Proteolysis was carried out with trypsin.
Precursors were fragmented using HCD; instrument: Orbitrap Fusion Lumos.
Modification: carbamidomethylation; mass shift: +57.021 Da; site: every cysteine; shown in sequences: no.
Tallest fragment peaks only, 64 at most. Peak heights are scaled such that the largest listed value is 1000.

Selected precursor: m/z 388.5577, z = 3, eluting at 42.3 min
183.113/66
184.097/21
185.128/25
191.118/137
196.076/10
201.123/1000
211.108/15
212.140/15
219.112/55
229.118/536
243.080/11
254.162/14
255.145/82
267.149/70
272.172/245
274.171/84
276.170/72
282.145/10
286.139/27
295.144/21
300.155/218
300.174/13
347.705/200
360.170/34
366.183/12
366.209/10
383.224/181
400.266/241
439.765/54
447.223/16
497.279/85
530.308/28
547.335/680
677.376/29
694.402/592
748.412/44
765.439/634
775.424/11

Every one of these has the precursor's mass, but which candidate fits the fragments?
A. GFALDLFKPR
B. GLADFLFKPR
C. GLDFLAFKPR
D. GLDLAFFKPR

D

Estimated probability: 99%
Peak annotations:
m/z 185.128: internal LA
m/z 191.118: internal AF-CO
m/z 201.123: internal LD-CO
m/z 219.112: internal AF
m/z 229.118: internal LD
m/z 254.162: y2-H2O
m/z 255.145: y2-NH3
m/z 267.149: internal FF-CO
m/z 272.172: y2
m/z 274.171: y4++
m/z 276.170: internal FK
m/z 286.139: b3
m/z 295.144: internal FF
m/z 300.155: internal DLA
m/z 347.705: y5++
m/z 366.183: internal AFF
m/z 383.224: y6++
m/z 400.266: y3
m/z 439.765: y7++
m/z 447.223: internal DLAF
m/z 497.279: y8++
m/z 530.308: y4-NH3
m/z 547.335: y4
m/z 677.376: y5-NH3
m/z 694.402: y5
m/z 748.412: y6-NH3
m/z 765.439: y6